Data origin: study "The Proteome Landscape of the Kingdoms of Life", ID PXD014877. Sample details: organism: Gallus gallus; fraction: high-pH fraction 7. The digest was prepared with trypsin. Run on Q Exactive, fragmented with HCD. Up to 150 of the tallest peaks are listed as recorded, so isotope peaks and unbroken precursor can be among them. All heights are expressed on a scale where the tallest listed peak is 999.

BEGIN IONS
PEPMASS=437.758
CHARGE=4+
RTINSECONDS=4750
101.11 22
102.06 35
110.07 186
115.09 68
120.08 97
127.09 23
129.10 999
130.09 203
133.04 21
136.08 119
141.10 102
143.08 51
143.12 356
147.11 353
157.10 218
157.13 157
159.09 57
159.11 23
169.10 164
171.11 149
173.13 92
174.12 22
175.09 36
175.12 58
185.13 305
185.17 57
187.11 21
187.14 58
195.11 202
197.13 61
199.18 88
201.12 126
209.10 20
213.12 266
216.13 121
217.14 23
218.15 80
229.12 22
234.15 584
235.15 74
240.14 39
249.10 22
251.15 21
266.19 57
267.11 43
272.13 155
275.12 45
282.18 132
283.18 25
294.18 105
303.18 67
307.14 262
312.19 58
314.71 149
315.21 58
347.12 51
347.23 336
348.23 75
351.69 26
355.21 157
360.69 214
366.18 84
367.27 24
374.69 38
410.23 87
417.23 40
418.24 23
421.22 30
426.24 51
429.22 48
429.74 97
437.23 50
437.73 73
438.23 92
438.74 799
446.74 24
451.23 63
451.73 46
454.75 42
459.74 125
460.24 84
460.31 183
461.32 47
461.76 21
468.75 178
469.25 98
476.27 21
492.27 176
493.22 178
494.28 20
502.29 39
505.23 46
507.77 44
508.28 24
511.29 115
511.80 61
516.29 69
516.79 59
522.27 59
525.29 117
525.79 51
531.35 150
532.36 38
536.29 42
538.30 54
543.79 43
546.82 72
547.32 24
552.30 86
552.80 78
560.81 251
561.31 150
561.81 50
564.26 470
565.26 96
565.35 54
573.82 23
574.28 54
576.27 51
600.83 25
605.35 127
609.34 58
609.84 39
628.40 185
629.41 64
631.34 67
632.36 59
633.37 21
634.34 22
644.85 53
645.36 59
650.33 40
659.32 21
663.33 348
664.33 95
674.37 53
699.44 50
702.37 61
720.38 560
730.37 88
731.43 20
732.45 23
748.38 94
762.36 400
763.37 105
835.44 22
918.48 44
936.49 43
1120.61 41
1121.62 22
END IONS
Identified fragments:
y1+ +K 147.11
y2+ +S 234.15
y3+ +I 347.23
y3++ 174.12
y4+ +L 460.31
y5+ +A 531.35
y6+ +P 628.40
y6++ 314.71
y7+ +A 699.44
b2+ +AV 171.11
b5+ +EHV 536.29
b6+ +N 650.33
b7+ +K[Carbamidomethyl] 835.44
b8+ +T 936.49
b8++ 468.75
b9++ +I 525.29
b10+ +A 1120.61
b10++ 560.81
b11++ +P 609.34
b12++ +A 644.85
y1-H2O+ 129.10
y1-NH3+ 130.09
y2-H2O+ 216.13
b8-H2O+ 918.48
b8-H2O++ 459.74
b9-H2O++ 516.29
b10-NH3++ 552.30
b11-NH3++ 600.83
a2+ 143.12
int. APA 240.14
int. IAP 282.18
int. VEH 366.18
K immonium 101.11
E immonium 102.06
H immonium 110.07
y2-H2O+ iso1 217.14
y2+ iso1 235.15
y6++ iso1 315.21
y3+ iso1 348.23
b8-H2O++ iso1 460.24
y4+ iso1 461.32
b8++ iso1 469.25
b9-H2O++ iso1 516.79
b9++ iso1 525.79
y5+ iso1 532.36
b10-NH3++ iso1 552.80
b10++ iso1 561.31
b10++ iso2 561.81
b11++ iso1 609.84
y6+ iso1 629.41
b12++ iso1 645.36
b10+ iso1 1121.62
Interpretation: AVEHVNK[Carbamidomethyl]TIAPALISK, 0.70
Neutral mass: 1747.003 Da